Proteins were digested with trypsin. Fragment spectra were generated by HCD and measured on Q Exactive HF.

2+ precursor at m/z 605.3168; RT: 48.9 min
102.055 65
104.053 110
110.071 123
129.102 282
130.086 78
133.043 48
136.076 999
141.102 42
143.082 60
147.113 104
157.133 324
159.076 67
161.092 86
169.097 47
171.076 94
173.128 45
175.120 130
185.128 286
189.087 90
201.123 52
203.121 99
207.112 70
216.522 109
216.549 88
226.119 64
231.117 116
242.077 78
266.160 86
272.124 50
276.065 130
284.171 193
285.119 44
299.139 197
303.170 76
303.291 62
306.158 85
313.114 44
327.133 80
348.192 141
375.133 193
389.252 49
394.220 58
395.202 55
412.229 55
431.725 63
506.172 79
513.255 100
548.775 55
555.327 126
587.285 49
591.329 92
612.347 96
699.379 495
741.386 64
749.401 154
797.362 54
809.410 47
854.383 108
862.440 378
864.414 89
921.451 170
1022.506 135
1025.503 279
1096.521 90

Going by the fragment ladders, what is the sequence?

Precursor m/z = 605.3168, charge = 2+, neutral mass = 1208.619 Da.

The y-ion series, read from the C-terminus, with a start of 19.018 (water plus a proton):
y1 147.113: +128.095 = K
y2 284.171: +137.058 = H
y3 412.229: +128.058 = Q
y5 612.347: +200.118 = a gap, perhaps L/I + S, or T + V
y6 699.379: +87.032 = S
y7 862.440: +163.061 = Y
y8 1025.503: +163.063 = Y
Last y -> MH+ (whole peptide): 184.12 = a gap, perhaps A + L/I

b ladder as read from the N-terminus, with a proton (1.007) as the base:
b2 185.128: +184.121 = a gap, perhaps A + L/I
b3 348.192: +163.064 = Y

Putting the steps together: <gap 184.121>YYS<gap 200.118>QHK. This is not a full sequence.

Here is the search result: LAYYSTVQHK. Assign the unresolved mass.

- LA: calculated 184.121, observed 184.121
- TV: calculated 200.116, observed 200.118
The peptide's calculated mass is 1208.619 Da.

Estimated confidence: 0.99
Identified fragments: 110.071 (immonium H); 129.102 (y1-18); 130.086 (y1-17); 136.076 (immonium Y); 147.113 (y1); 157.133 (a2); 161.092 (int(ST-28)); 171.076 (int(ST-18)); 173.128 (int(TV-28)); 185.128 (b2); 189.087 (int(ST)); 201.123 (int(TV)); 266.160 (y2-18); 284.171 (y2); 299.139 (int(YY-28)); 327.133 (int(YY)); 348.192 (b3); 394.220 (y3-18); 395.202 (y3-17); 412.229 (y3); 431.725 (y7^2); 513.255 (y8^2); 548.775 (y9^2); 612.347 (y5); 699.379 (y6); 862.440 (y7); 1025.503 (y8)